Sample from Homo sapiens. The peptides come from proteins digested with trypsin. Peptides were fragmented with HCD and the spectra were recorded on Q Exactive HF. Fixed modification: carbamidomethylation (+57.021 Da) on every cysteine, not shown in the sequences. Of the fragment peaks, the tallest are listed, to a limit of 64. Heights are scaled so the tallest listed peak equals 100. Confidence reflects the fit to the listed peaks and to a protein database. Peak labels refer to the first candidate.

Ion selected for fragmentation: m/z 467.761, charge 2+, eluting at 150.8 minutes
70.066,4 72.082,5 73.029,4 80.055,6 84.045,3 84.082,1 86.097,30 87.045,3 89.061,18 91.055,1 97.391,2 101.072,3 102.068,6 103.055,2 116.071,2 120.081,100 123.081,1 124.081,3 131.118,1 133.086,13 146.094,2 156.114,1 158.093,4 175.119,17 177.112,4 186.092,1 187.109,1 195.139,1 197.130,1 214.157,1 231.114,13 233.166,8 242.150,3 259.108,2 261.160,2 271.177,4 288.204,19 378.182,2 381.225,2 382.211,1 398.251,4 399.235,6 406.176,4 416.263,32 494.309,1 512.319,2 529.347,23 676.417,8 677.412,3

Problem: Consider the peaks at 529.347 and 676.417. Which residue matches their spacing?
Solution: Spacing 147.070 -> phenylalanine (F), residue mass 147.068.

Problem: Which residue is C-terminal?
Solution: R, that is, arginine.

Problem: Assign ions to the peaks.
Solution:
m/z 175.119: y1 +R
m/z 288.204: y2 +L
m/z 416.263: y3 +Q
m/z 529.347: y4 +I
m/z 676.417: y5 +F
m/z 259.108: b2 +[Gln->pyro-Glu]-QF
m/z 406.176: b3 +F
m/z 158.093: y1-NH3
m/z 271.177: y2-NH3
m/z 398.251: y3-H2O
m/z 399.235: y3-NH3
m/z 512.319: y4-NH3
m/z 84.045: a1
m/z 231.114: a2
m/z 378.182: a3
m/z 214.157: int IQ-CO
m/z 233.166: int FI-CO
m/z 242.150: int IQ
m/z 261.160: int FI
m/z 86.097: immonium L/I
m/z 101.072: immonium Q
m/z 120.081: immonium F

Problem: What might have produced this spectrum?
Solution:
1) [Gln->pyro-Glu]-QFFIQLR 0.99

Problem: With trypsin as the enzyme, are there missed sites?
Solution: Zero.

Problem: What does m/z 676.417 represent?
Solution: The peak at m/z 676.417 is y5: the last 5 residues (FIQLR), charge 1+.